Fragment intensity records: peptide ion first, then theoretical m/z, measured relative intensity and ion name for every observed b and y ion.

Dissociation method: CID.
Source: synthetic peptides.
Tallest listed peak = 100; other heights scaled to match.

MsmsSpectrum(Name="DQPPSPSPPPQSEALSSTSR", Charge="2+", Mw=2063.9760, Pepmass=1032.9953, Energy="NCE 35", peakList={537.26: (1, "y5+"), 678.84: (2, "y13++"), 709.32: (3, "b7+"), 770.88: (1, "y15++"), 911.45: (100, "y18++"), 975.48: (2, "y19++"), 1259.62: (1, "y12+"), 1356.68: (12, "y13+"), 1540.76: (5, "y15+")})

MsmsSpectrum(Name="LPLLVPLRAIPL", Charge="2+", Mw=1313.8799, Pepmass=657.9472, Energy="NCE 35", peakList={211.14: (7, "b2+"), 229.15: (28, "y2+"), 324.23: (17, "b3+"), 342.24: (5, "y3+"), 390.26: (1, "y7++"), 413.28: (1, "y4+"), 437.31: (14, "b4+"), 439.79: (3, "y8++"), 451.81: (2, "b8++"), 487.33: (12, "b9++"), 496.34: (2, "y9++"), 536.38: (46, "b5+"), 543.87: (14, "b10++"), 552.88: (3, "y10++"), 569.38: (4, "y5+"), 592.40: (35, "b11++"), 601.41: (48, "y11++"), 633.43: (7, "b6+"), 682.46: (1, "y6+"), 746.52: (2, "b7+"), 779.51: (100, "y7+"), 878.58: (30, "y8+"), 902.62: (2, "b8+"), 973.66: (19, "b9+"), 991.67: (11, "y9+"), 1086.74: (73, "b10+"), 1104.75: (10, "y10+"), 1183.79: (13, "b11+"), 1201.80: (7, "y11+")})

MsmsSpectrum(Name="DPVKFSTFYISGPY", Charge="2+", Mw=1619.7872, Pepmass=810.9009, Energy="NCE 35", peakList={279.13: (54, "y2+"), 312.16: (6, "b3+"), 336.16: (22, "y3+"), 423.19: (35, "y4+"), 440.25: (7, "b4+"), 536.27: (31, "y5+"), 587.32: (7, "b5+"), 599.81: (1, "b10++"), 674.35: (16, "b6+"), 699.33: (76, "y6+"), 704.86: (5, "y12++"), 720.36: (7, "b13++"), 753.39: (6, "y13++"), 775.40: (14, "b7+"), 846.40: (16, "y7+"), 922.47: (82, "b8+"), 947.45: (13, "y8+"), 1034.48: (7, "y9+"), 1085.53: (52, "b9+"), 1181.55: (20, "y10+"), 1198.61: (100, "b10+"), 1285.65: (41, "b11+"), 1309.65: (8, "y11+"), 1342.67: (52, "b12+")})

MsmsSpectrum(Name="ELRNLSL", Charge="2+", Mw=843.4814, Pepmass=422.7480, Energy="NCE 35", peakList={132.10: (25, "y1+"), 219.13: (100, "y2+"), 243.13: (4, "b2+"), 313.68: (2, "b5++"), 357.20: (24, "b6++"), 358.23: (1, "y6++"), 399.24: (14, "b3+"), 446.26: (5, "y4+"), 602.36: (13, "y5+"), 626.36: (36, "b5+"), 713.39: (17, "b6+")})

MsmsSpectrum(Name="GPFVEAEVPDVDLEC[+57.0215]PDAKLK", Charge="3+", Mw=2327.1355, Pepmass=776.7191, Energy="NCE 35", peakList={302.15: (9, "b3+"), 401.22: (9, "b4+"), 459.33: (2, "y4+"), 530.26: (8, "b5+"), 537.29: (3, "y9++"), 594.80: (1, "y10++"), 601.30: (9, "b6+"), 644.33: (2, "y11++"), 671.41: (4, "y6+"), 701.85: (3, "y12++"), 730.34: (7, "b7+"), 750.37: (35, "y13++"), 799.91: (22, "y14++"), 829.41: (10, "b8+"), 831.44: (3, "y7+"), 864.43: (34, "y15++"), 899.95: (68, "y16++"), 964.47: (100, "y17++"), 1014.00: (40, "y18++"), 1041.49: (2, "b10+"), 1073.57: (1, "y9+"), 1087.54: (9, "y19++"), 1188.59: (1, "y10+"), 1499.74: (2, "y13+")})

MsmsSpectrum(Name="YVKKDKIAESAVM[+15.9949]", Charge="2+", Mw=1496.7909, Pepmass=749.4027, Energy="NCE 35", peakList={263.14: (2, "b2+"), 265.12: (6, "y2+"), 336.16: (4, "y3+"), 391.23: (1, "b3+"), 423.19: (4, "y4+"), 432.73: (1, "y8++"), 473.79: (2, "b8++"), 519.33: (3, "b4+"), 552.23: (3, "y5+"), 554.29: (5, "y10++"), 617.35: (16, "b11++"), 618.34: (17, "y11++"), 623.27: (8, "y6+"), 634.36: (11, "b5+"), 666.88: (100, "b12++"), 667.87: (25, "y12++"), 736.35: (2, "y7+"), 762.45: (2, "b6+"), 864.45: (4, "y8+"), 875.53: (8, "b7+"), 946.57: (8, "b8+"), 979.48: (9, "y9+"), 1075.61: (11, "b9+"), 1107.57: (5, "y10+"), 1162.65: (3, "b10+"), 1233.68: (5, "b11+"), 1235.67: (5, "y11+"), 1332.75: (2, "b12+")})

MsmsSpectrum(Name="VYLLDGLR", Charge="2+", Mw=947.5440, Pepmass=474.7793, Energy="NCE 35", peakList={175.12: (47, "y1+"), 230.63: (16, "y4++"), 263.14: (49, "b2+"), 287.17: (5, "y5++"), 288.20: (51, "y2+"), 343.71: (27, "y6++"), 345.22: (16, "y3+"), 376.22: (37, "b3+"), 425.25: (22, "y7++"), 460.25: (80, "y4+"), 489.31: (12, "b4+"), 573.34: (40, "y5+"), 604.33: (9, "b5+"), 661.36: (16, "b6+"), 686.42: (100, "y6+"), 774.44: (11, "b7+"), 849.48: (99, "y7+")})